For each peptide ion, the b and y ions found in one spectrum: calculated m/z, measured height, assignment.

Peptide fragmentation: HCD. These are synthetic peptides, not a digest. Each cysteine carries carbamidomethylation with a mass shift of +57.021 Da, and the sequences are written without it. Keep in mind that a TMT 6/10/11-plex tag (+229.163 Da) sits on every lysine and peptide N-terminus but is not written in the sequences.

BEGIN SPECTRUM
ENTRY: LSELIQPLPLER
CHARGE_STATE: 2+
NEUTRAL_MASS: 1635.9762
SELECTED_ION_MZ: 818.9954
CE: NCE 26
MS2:
[175.119,92%] "y1"
[304.162,5%] "y2"
[343.254,92%] "b1"
[430.286,23%] "b2"
[514.298,46%] "y4"
[559.329,58%] "b3"
[627.382,3%] "y5"
[672.413,58%] "b4"
[724.435,100%] "y6"
[785.497,84%] "b5"
[852.494,53%] "y7"
[913.556,93%] "b6"
[965.578,33%] "y8"
[1078.662,30%] "y9"
[1123.692,44%] "b8"
[1207.704,11%] "y10"
[1294.737,45%] "y11"
[1462.872,27%] "b11"
END SPECTRUM

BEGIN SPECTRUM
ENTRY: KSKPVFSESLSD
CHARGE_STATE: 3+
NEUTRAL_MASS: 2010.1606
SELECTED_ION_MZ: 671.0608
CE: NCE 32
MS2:
[134.045,19%] "y1"
[221.077,100%] "y2"
[294.218,4%] "b1++"
[334.161,6%] "y3"
[337.734,2%] "b2++"
[516.363,28%] "b3++"
[587.428,4%] "b1"
[614.423,17%] "b5++"
[674.460,4%] "b2"
[687.957,13%] "b6++"
[731.473,11%] "b7++"
[795.995,36%] "b8++"
[839.511,70%] "b9++"
[896.053,15%] "b10++"
END SPECTRUM

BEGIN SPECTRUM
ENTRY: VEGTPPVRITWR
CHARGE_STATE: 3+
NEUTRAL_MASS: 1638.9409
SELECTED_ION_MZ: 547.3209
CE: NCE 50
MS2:
[175.119,100%] "y1"
[329.239,58%] "b1"
[361.198,14%] "y2"
[458.281,71%] "b2"
[462.246,15%] "y3"
[464.280,4%] "y7++"
[512.806,7%] "y8++"
[515.303,83%] "b3"
[533.316,6%] "b8++"
[575.330,20%] "y4"
[616.350,62%] "b4"
[656.362,2%] "y11++"
[733.422,2%] "b11++"
[909.524,2%] "b7"
[927.552,2%] "y7"
[1024.605,1%] "y8"
[1065.625,1%] "b8"
END SPECTRUM

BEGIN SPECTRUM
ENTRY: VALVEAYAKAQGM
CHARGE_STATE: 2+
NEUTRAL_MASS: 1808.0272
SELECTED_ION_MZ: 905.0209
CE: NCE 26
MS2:
[329.239,33%] "b1"
[335.138,4%] "y3"
[400.276,21%] "b2"
[406.175,5%] "y4"
[513.360,36%] "b3"
[612.428,41%] "b4"
[702.437,60%] "b9++"
[737.955,48%] "b10++"
[741.471,29%] "b5"
[763.433,17%] "y5"
[801.985,100%] "b11++"
[812.508,25%] "b6"
[830.495,30%] "b12++"
[834.471,27%] "y6"
[975.571,16%] "b7"
[997.534,19%] "y7"
[1046.608,12%] "b8"
[1068.571,19%] "y8"
[1197.614,21%] "y9"
[1296.682,14%] "y10"
[1409.766,6%] "y11"
[1480.803,10%] "y12"
END SPECTRUM

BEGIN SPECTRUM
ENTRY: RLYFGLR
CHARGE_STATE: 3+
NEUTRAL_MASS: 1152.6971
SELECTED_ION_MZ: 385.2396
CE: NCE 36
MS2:
[175.119,92%] "y1"
[193.639,46%] "b1++"
[246.650,3%] "y4++"
[250.181,6%] "b2++"
[288.203,12%] "y2"
[331.713,15%] "b3++"
[345.224,93%] "y3"
[386.271,7%] "b1"
[405.247,13%] "b4++"
[433.758,59%] "b5++"
[492.293,100%] "y4"
[655.356,38%] "y5"
[662.419,4%] "b3"
[768.440,23%] "y6"
[809.487,3%] "b4"
[866.509,16%] "b5"
END SPECTRUM

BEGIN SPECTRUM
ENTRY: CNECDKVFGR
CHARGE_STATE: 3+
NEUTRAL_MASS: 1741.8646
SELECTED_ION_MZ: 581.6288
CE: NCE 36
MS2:
[175.119,47%] "y1"
[232.140,10%] "y2"
[379.209,11%] "y3"
[390.201,13%] "b1"
[418.271,100%] "y5++"
[475.785,4%] "y6++"
[478.277,7%] "y4"
[504.244,13%] "b2"
[555.800,20%] "y7++"
[620.321,9%] "y8++"
[633.305,70%] "b6++"
[677.343,15%] "y9++"
[682.839,43%] "b7++"
[756.373,16%] "b8++"
[784.884,47%] "b9++"
[835.535,7%] "y5"
[908.344,53%] "b5"
[1353.678,2%] "y9"
END SPECTRUM

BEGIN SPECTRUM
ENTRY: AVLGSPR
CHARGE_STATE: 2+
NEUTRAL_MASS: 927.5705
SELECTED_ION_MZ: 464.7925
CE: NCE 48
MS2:
[175.119,66%] "y1"
[272.172,27%] "y2"
[301.207,98%] "b1"
[359.204,8%] "y3"
[400.276,100%] "b2"
[416.225,10%] "y4"
[513.360,41%] "b3"
[529.309,11%] "y5"
[570.381,62%] "b4"
[628.378,7%] "y6"
[657.413,13%] "b5"
END SPECTRUM

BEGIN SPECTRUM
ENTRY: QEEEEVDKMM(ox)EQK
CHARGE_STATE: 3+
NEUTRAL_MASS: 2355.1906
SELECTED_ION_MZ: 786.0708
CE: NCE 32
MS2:
[358.229,29%] "b1"
[376.276,29%] "y1"
[487.271,29%] "b2"
[504.334,29%] "y2"
[616.314,29%] "b3"
[633.377,14%] "y3"
[634.859,71%] "y6++"
[723.380,43%] "b8++"
[745.357,29%] "b4"
[788.900,43%] "b9++"
[874.399,29%] "b5"
[999.992,29%] "y12++"
[1088.495,100%] "b7"
END SPECTRUM

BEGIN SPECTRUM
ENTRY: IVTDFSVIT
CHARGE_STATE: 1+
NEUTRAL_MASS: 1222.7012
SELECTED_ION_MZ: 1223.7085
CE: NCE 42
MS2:
[343.254,95%] "b1"
[442.323,41%] "b2"
[543.370,14%] "b3"
[658.397,100%] "b4"
[805.466,17%] "b5"
[892.498,13%] "b6"
END SPECTRUM

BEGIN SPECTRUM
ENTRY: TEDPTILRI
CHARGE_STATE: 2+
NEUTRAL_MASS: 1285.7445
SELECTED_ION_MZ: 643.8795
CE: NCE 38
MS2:
[288.203,3%] "y2"
[331.218,5%] "b1"
[401.287,2%] "y3"
[460.260,8%] "b2"
[514.371,1%] "y4"
[575.287,100%] "b3"
[578.332,9%] "b8++"
[672.340,1%] "b4"
[712.472,83%] "y6"
[773.388,13%] "b5"
[827.499,3%] "y7"
[886.472,9%] "b6"
[956.541,2%] "y8"
[999.556,3%] "b7"
END SPECTRUM

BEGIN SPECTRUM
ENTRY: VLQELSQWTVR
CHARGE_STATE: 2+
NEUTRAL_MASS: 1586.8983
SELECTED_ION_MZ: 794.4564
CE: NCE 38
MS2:
[175.119,62%] "y1"
[274.187,13%] "y2"
[329.239,100%] "b1"
[375.235,10%] "y3"
[442.323,47%] "b2"
[561.314,10%] "y4"
[570.381,35%] "b3"
[689.373,6%] "y5"
[699.424,53%] "b4"
[776.405,18%] "y6"
[812.508,34%] "b5"
[889.489,29%] "y7"
[899.540,20%] "b6"
[1018.532,19%] "y8"
[1027.599,28%] "b7"
[1146.590,30%] "y9"
[1213.678,7%] "b8"
[1259.674,54%] "y10"
[1314.725,3%] "b9"
[1413.794,6%] "b10"
END SPECTRUM

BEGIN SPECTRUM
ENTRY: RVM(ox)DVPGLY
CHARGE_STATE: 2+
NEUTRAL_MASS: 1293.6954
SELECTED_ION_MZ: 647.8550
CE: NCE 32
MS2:
[182.081,32%] "y1"
[295.165,24%] "y2"
[352.187,3%] "y3"
[374.205,100%] "b4++"
[386.271,7%] "b1"
[423.739,31%] "b5++"
[449.239,71%] "y4"
[472.265,16%] "b6++"
[485.340,2%] "b2"
[500.776,66%] "b7++"
[548.308,17%] "y5"
[557.318,47%] "b8++"
[632.375,2%] "b3"
[747.402,81%] "b4"
[846.471,40%] "b5"
[1000.545,43%] "b7"
[1113.629,14%] "b8"
END SPECTRUM

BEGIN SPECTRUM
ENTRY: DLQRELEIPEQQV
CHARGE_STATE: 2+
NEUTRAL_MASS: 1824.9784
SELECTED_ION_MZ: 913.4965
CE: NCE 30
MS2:
[118.086,5%] "y1"
[246.145,21%] "y2"
[345.197,48%] "b1"
[374.203,18%] "y3"
[458.281,10%] "b2"
[492.787,8%] "b6++"
[503.246,2%] "y4"
[557.309,100%] "b7++"
[586.340,8%] "b3"
[600.299,88%] "y5"
[613.851,47%] "b8++"
[662.377,15%] "b9++"
[713.383,17%] "y6"
[726.898,38%] "b10++"
[742.441,5%] "b4"
[790.928,37%] "b11++"
[854.957,30%] "b12++"
[871.484,5%] "b5"
[984.568,4%] "b6"
[1113.610,52%] "b7"
[1226.694,41%] "b8"
[1240.653,1%] "y10"
[1368.712,1%] "y11"
[1452.790,7%] "b10"
[1481.796,3%] "y12"
[1580.848,3%] "b11"
END SPECTRUM